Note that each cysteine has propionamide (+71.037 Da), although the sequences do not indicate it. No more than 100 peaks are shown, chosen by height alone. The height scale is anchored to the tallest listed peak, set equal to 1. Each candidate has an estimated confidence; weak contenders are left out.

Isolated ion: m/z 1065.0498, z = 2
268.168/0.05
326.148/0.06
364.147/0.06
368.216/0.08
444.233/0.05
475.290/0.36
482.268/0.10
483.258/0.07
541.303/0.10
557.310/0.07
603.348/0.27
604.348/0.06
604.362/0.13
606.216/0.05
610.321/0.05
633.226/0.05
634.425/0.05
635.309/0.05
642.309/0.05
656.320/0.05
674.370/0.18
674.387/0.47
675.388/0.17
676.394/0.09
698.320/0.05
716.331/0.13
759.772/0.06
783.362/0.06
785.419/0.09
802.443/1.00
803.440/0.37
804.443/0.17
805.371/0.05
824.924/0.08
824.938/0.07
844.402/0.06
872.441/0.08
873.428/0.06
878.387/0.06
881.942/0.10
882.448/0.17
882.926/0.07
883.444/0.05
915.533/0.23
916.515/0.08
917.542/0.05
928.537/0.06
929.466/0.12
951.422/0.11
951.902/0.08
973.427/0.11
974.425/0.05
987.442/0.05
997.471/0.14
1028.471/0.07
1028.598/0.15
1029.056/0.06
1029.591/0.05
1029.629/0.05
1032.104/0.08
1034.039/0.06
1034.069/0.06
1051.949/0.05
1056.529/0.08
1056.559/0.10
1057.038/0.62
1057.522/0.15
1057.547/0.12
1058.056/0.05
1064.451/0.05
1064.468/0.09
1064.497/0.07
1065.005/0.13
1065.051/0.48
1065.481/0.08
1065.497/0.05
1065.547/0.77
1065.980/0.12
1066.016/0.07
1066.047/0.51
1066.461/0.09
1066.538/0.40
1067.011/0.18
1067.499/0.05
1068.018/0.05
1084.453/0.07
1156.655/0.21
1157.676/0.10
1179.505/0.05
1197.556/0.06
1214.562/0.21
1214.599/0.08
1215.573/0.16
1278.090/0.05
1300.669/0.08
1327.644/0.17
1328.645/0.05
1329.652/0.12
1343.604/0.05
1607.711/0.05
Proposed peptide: (fo)-LELNSMQEQLIQAQNTLK, medium / LELNS(fo)MQEQLIQAQNTLK, very low
From protein: Early endosome antigen 1 (EEA1, Q15075)
Species: Homo sapiens
Identified fragments (best match): 475.290 y4+; 603.348 y5+ +Q; 674.387 y6+ +A; 802.443 y7+ +Q; 915.533 y8+ +I; 1028.598 y9+ +L; 1156.655 y10+ +Q; 716.331 b6+; 844.402 b7+ +Q; 973.427 b8+ +E; 1214.562 b10+ +QL; 1327.644 b11+ +I; 785.419 y7-NH3+; 698.320 b6-H2O+; 1084.453 b9-NH3+; 1197.556 b10-NH3+; 1056.529 parent-NH3++; 1065.051 parent++; 604.348 y5+ M+1; 675.388 y6+ M+1; 676.394 y6+ M+2; 803.440 y7+ M+1; 804.443 y7+ M+2; 974.425 b8+ M+1; 1065.547 parent++ M+1; 1066.047 parent++ M+2; 1215.573 b10+ M+1; 1328.645 b11+ M+1

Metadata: The sample was sourced from Homo sapiens. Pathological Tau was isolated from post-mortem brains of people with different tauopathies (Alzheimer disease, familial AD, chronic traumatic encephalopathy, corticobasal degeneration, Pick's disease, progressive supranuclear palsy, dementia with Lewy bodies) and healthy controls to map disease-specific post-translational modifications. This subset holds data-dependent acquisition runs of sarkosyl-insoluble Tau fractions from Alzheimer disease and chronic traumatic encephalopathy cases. The sample: material: cerebral cortex; clinical group: chronic traumatic encephalopathy; extract: sarkosyl-insoluble fraction. Protease: trypsin. The mass spectrometer was timsTOF Pro.